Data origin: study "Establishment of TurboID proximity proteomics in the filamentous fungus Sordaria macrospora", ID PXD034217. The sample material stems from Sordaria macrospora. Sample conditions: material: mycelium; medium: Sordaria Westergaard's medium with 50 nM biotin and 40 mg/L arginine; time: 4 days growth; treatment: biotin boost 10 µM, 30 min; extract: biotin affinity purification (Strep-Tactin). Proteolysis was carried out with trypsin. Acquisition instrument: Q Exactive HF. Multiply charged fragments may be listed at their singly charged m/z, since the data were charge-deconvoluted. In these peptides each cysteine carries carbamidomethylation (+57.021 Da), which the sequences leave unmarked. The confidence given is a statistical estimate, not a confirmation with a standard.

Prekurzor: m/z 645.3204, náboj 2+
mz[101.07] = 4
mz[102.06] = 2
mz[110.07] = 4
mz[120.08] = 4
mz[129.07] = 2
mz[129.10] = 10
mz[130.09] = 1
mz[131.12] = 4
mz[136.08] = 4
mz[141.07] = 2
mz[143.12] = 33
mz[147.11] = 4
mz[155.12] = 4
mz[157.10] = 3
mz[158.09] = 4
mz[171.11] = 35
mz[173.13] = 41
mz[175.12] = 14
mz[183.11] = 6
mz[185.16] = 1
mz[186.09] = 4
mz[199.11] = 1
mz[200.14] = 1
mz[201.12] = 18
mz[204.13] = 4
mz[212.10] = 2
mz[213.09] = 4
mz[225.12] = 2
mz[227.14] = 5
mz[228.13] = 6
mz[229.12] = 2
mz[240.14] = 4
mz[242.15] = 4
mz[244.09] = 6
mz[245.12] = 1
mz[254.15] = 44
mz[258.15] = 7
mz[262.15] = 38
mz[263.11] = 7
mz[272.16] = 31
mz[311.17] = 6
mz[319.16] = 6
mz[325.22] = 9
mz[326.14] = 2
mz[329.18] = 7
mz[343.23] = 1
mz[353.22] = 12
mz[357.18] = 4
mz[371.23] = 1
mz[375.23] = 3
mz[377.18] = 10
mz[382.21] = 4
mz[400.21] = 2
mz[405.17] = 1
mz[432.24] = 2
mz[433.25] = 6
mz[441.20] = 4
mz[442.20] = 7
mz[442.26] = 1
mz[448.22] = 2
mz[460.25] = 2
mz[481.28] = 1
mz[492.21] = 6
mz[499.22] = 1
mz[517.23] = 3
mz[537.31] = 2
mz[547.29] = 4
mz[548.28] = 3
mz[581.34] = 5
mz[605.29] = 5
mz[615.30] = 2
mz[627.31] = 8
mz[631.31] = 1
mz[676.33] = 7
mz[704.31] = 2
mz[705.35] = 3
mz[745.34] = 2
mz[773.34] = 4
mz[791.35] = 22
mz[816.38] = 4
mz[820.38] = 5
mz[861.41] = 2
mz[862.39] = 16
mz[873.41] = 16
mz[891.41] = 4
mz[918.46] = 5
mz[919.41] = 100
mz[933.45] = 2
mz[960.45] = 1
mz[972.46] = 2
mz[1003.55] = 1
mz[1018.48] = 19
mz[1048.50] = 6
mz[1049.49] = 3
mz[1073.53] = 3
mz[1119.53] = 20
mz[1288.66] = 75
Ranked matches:
- LQDLDQSDLSR | 90%
Mods: none | Formula: C52H88N16O22 | Explained intensity: 12% | Bonds covered: 7 of 10 | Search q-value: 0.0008 | Protein's organism: Sordaria macrospora | Residues the ladder does not order: L1-Q2, Q6-D8
Explained peaks: 262.15 y2+ | 175.12 y1+ | 329.18 a3+ | 1048.50 y9+ | 820.38 y7+ | 101.07 immonium Q | 242.15 b2+ | 158.09 y1-NH3+ | 357.18 b3+ | 705.35 y6+ | 375.23 y3+ | 225.12 b2-NH3+ | 933.45 y8+ | 245.12 y2-NH3+